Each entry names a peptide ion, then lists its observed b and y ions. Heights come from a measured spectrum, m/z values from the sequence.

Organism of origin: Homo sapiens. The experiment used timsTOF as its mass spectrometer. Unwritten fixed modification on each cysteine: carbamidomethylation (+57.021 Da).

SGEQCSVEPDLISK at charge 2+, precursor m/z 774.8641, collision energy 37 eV
[
234.145: 0.22 [y2]
274.103: 0.36 [b3]
347.229: 0.19 [y3]
402.162: 0.36 [b4]
460.313: 0.12 [y4]
562.193: 0.18 [b5]
575.340: 0.11 [y5]
649.225: 0.23 [b6]
672.393: 1.00 [y6]
748.293: 0.15 [b7]
801.435: 0.48 [y7]
877.336: 0.21 [b8]
900.504: 0.18 [y8]
987.536: 0.22 [y9]
1089.415: 0.29 [b10]
1147.566: 0.18 [y10]
1202.499: 0.13 [b11]
1275.625: 0.13 [y11]
1315.583: 0.14 [b12]
]

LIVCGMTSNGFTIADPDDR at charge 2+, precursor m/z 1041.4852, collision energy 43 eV
[
290.146: 0.19 [y2]
502.226: 0.68 [y4]
617.253: 0.66 [y5]
674.336: 0.40 [b6]
688.290: 1.00 [y6]
775.384: 0.39 [b7]
862.416: 0.89 [b8]
902.421: 0.26 [y8]
976.459: 0.32 [b9]
1033.480: 0.55 [b10]
1220.554: 0.36 [y11]
1408.634: 0.34 [y13]
1465.718: 0.39 [b14]
1677.797: 0.23 [b16]
]

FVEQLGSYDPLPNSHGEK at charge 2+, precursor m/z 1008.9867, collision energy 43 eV
[
504.245: 1.00 [b4]
557.268: 0.61 [y5]
674.351: 0.34 [b6]
768.363: 0.66 [y7]
978.500: 0.37 [y9]
1093.527: 0.57 [y10]
1249.610: 0.79 [b11]
1400.644: 0.43 [y13]
1460.706: 0.69 [b13]
1513.728: 0.43 [y14]
]

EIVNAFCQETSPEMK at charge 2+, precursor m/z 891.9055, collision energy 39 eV
[
243.134: 0.57 [b2]
278.153: 0.34 [y2]
342.202: 1.00 [b3]
456.245: 0.46 [b4]
504.249: 0.42 [y4]
527.282: 0.31 [b5]
591.281: 0.21 [y5]
674.351: 0.46 [b6]
692.328: 0.47 [y6]
821.371: 0.31 [y7]
834.381: 0.22 [b7]
949.430: 0.45 [y8]
1091.483: 0.21 [b9]
1109.460: 0.19 [y9]
1192.530: 0.23 [b10]
1256.529: 0.74 [y10]
1327.566: 0.25 [y11]
1441.609: 0.32 [y12]
]

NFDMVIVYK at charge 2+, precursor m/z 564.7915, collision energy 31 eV
[
262.119: 0.31 [b2]
310.176: 0.24 [y2]
377.146: 0.26 [b3]
409.245: 1.00 [y3]
508.186: 0.15 [b4]
522.329: 0.54 [y4]
607.254: 0.36 [b5]
621.397: 0.67 [y5]
720.339: 0.08 [b6]
752.438: 0.43 [y6]
867.464: 0.85 [y7]
1014.533: 0.22 [y8]
]

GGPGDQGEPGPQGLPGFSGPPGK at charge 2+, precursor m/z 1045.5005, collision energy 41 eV
[
398.240: 1.00 [y4]
569.231: 0.77 [b7]
698.274: 0.48 [b8]
843.436: 0.30 [y9]
852.348: 0.50 [b10]
949.401: 0.71 [b11]
1013.541: 0.28 [y11]
1247.565: 0.50 [b14]
1295.674: 0.79 [y14]
1392.727: 0.50 [y15]
]

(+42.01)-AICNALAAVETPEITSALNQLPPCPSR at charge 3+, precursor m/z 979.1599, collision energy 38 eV
[
685.334: 0.78 [b6]
713.340: 0.44 [y6]
826.424: 0.64 [y7]
827.408: 0.83 [b8]
940.980: 0.54 [y17^2+]
954.483: 0.36 [y8]
1055.519: 0.98 [b10]
1252.647: 1.00 [y11]
]

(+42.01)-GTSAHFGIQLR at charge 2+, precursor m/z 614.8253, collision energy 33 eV
[
416.262: 0.40 [y3]
529.346: 0.36 [y4]
586.367: 0.81 [y5]
643.283: 0.60 [b6]
700.305: 1.00 [b7]
870.494: 0.57 [y7]
941.448: 0.51 [b9]
]

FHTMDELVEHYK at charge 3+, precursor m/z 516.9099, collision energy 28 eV
[
285.135: 0.71 [b2]
310.176: 1.00 [y2]
338.177: 0.56 [y5^2+]
386.182: 0.52 [b3]
447.235: 0.63 [y3]
517.223: 0.34 [b4]
576.278: 0.61 [y4]
632.250: 0.68 [b5]
675.346: 0.45 [y5]
761.292: 0.87 [b6]
788.430: 0.32 [y6]
874.376: 0.50 [b7]
]

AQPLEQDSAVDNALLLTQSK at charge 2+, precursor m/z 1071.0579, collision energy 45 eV
[
234.145: 0.65 [y2]
410.240: 0.83 [b4]
463.251: 1.00 [y4]
576.335: 0.84 [y5]
667.341: 0.48 [b6]
689.419: 0.54 [y6]
782.368: 0.55 [b7]
802.503: 0.83 [y7]
940.437: 0.55 [b9]
987.583: 0.65 [y9]
1039.505: 0.67 [b10]
1102.610: 0.67 [y10]
1154.532: 0.32 [b11]
1201.679: 0.66 [y11]
1268.575: 0.27 [b12]
1678.865: 0.57 [b16]
]

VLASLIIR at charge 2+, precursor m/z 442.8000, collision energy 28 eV
[
213.160: 0.15 [b2]
284.197: 0.19 [b3]
288.203: 0.06 [y2]
401.287: 0.31 [y3]
514.371: 0.07 [y4]
601.403: 0.50 [y5]
672.440: 1.00 [y6]
785.524: 0.28 [y7]
]

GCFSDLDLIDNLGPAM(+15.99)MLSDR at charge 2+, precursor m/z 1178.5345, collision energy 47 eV
[
377.178: 1.00 [y3]
490.262: 0.47 [y4]
621.302: 0.93 [y5]
680.271: 0.39 [b6]
936.428: 0.37 [y8]
993.449: 0.24 [y9]
1021.466: 0.37 [b9]
1106.533: 0.44 [y10]
1136.493: 0.34 [b10]
1220.576: 0.28 [y11]
1335.603: 0.16 [y12]
1363.620: 0.67 [b12]
1448.687: 0.33 [y13]
]

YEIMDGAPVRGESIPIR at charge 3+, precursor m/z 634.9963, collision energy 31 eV
[
293.113: 0.43 [b2]
562.333: 0.57 [y10^2+]
585.372: 0.32 [y5]
626.362: 0.60 [y12^2+]
683.875: 1.00 [y13^2+]
749.396: 0.82 [y14^2+]
805.938: 0.59 [y15^2+]
808.393: 0.40 [b15^2+]
]